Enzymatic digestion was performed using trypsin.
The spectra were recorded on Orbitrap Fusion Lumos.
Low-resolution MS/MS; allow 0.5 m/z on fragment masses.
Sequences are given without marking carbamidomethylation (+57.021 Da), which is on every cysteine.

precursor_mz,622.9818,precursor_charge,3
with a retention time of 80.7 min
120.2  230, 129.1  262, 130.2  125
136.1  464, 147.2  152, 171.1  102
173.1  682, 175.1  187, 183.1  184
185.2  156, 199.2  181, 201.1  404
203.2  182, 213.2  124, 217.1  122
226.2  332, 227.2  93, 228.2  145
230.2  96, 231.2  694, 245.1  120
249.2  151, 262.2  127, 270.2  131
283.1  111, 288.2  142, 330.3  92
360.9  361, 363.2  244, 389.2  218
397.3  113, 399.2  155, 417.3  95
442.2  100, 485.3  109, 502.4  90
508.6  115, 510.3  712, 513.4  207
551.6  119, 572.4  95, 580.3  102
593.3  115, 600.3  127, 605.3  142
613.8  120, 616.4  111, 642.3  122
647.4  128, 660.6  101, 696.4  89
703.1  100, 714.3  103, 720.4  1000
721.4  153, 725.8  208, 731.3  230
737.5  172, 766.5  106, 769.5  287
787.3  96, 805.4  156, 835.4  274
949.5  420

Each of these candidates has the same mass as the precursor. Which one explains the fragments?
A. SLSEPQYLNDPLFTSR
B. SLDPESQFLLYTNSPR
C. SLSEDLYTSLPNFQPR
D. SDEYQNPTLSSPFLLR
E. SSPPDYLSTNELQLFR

The answer is A.

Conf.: secure
Peak annotations: imm Y = 136.1, a2 = 173.1, y1 = 175.1, b2-H2O = 183.1, b2 = 201.1, y2-NH3 = 245.1, y2 = 262.2, b3 = 288.2, y6^2 = 360.9, y3 = 363.2, a4 = 389.2, b4-H2O = 399.2, y4 = 510.3, b6 = 642.3, y6 = 720.4, y6 13C = 721.4, b7 = 805.4, y7 = 835.4, y8 = 949.5